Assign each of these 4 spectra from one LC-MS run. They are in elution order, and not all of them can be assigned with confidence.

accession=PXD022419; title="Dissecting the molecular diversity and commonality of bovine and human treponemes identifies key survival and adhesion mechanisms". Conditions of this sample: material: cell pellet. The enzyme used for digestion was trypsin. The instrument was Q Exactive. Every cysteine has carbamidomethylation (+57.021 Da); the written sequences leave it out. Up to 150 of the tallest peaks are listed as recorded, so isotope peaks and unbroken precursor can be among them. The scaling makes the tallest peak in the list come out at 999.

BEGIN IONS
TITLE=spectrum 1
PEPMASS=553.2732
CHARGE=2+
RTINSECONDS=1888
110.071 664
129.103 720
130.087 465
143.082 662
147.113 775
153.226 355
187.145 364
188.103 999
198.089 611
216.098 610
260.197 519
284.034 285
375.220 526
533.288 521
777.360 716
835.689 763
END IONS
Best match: NTIEDSADLK - 98%
Monoisotopic mass: 1104.5299 Da
Protein: Undecaprenyl-diphosphatase (uppP, A0AA87TFW6)
Residues the ladder does not order: N1-T2, E4-D5, S6-A7
Fragment matches:
ion	m/z
y1-H2O	129.103
y1-NH3	130.087
y1	147.113
a2	188.103
b2-H2O	198.089
b2	216.098
y2	260.197
y3	375.220
y5	533.288
y7	777.360

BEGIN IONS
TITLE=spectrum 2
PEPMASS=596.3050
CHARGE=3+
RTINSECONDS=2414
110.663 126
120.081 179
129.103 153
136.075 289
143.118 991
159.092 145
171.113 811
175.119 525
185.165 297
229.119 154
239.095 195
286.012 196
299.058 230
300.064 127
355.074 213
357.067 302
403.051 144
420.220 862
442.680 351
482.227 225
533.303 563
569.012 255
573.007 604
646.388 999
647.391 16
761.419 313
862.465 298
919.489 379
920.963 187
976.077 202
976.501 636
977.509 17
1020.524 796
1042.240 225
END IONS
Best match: no confident match

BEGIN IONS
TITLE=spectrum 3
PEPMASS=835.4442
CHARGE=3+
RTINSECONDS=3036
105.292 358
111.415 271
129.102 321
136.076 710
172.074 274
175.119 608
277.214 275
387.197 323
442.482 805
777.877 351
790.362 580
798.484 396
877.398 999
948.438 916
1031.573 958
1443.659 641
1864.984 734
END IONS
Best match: KLVIASGGAYAIGGNALASSSTQPDR - 60%
Fragment matches:
ion	m/z
immonium Y	136.076
y1	175.119
y3	387.197
y7	790.362
y8	877.398
y9	948.438
b11	1031.573

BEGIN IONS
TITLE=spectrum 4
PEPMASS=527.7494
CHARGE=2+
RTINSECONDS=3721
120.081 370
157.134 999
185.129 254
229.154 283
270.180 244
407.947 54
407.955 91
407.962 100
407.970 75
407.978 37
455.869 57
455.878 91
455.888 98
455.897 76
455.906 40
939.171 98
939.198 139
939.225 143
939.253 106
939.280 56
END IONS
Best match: not identified